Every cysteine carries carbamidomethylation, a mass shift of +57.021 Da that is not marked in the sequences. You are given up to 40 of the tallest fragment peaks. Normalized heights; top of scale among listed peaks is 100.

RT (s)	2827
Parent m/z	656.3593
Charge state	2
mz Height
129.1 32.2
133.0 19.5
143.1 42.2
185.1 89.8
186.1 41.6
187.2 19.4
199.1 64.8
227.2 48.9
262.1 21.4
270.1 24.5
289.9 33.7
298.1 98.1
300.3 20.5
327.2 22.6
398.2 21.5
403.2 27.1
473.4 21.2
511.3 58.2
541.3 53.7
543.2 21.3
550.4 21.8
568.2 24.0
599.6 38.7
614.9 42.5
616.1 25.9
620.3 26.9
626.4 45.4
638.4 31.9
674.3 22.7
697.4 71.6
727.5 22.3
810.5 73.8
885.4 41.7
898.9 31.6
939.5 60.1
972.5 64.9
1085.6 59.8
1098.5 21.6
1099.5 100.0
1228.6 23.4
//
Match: LLLSGTADGADLR(+10.01) (0.99)
Molecular formula: C49[13C]6H96N12[15N]4O20; Precursor error: -2.2 ppm; Bond coverage: 7 of 12; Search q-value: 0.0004; From protein: Ankyrin repeat domain-containing protein 17 (ANKRD17, O75179); Protein positions: 153-165; Neutral mass: 1310.704 Da; Residues whose order the peaks leave open: G5-T6, A7-D8, G9-D11
Fragment assignments: 185.1: y1+, 298.1: y2+, 541.3: y5+, 727.5: y7+, 885.4: y9+, 972.5: y10+, 1085.6: y11+, 543.2: y11++, 227.2: b2+, 199.1: a2+

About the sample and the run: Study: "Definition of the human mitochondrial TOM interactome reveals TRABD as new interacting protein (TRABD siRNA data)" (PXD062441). The origin of the sample is Homo sapiens. Conditions of this sample: strain: HEK293 Flp-In T-REx; material: whole cell lysate; medium: SILAC DMEM high glucose with 10% dialyzed FBS; time: 72 h after siRNA transfection; silac mix: TRABD siRNA versus non-targeting siRNA. Digestion enzyme: trypsin. How were the spectra acquired? On Orbitrap Ascend, using HCD. Expect fragment mass errors of up to 0.5 m/z.